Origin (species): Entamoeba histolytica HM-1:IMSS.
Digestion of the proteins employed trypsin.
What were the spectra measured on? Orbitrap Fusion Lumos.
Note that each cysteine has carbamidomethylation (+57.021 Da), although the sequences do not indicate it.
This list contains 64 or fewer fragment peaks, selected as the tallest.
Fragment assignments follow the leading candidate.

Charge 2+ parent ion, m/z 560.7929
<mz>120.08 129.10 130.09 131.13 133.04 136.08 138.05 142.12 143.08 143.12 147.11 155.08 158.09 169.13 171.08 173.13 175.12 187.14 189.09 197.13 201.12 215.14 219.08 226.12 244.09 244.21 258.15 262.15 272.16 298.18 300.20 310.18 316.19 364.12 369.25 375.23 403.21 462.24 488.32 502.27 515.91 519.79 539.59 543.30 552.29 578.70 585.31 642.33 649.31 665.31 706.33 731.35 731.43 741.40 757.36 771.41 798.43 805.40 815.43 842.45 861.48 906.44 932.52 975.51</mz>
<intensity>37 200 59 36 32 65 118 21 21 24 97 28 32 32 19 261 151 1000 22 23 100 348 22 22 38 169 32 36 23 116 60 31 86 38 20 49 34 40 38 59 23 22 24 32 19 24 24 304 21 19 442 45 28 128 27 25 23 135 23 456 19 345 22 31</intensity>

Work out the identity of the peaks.
y1 175.12; y4 502.27; y5 649.31; y6 706.33; y7 805.40; y7²⁺ 403.21; y8 906.44; b2 215.14; b3 316.19; y1-NH3 158.09; y5-CH4SO 585.31; y6-CH4SO 642.33; y7-CH4SO 741.40; y8-CH4SO 842.45; b2-H2O 197.13; b3-H2O 298.18; a2 187.14; internal TV-CO 173.13; internal TV 201.12; internal TVG 258.15

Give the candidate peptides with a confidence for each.
1) TITVGM[Oxidation]NNVR (confidence 0.99)

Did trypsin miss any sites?
Zero.

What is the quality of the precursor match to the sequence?
Compared with the calculated m/z (560.7926), the error amounts to +0.5 ppm.

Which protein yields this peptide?
Translation initiation factor eIF2B subunit delta (EHI_042980, C4M666), residues 274 to 283.

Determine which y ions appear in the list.
y1, y4, y5, y6, y7 and y8.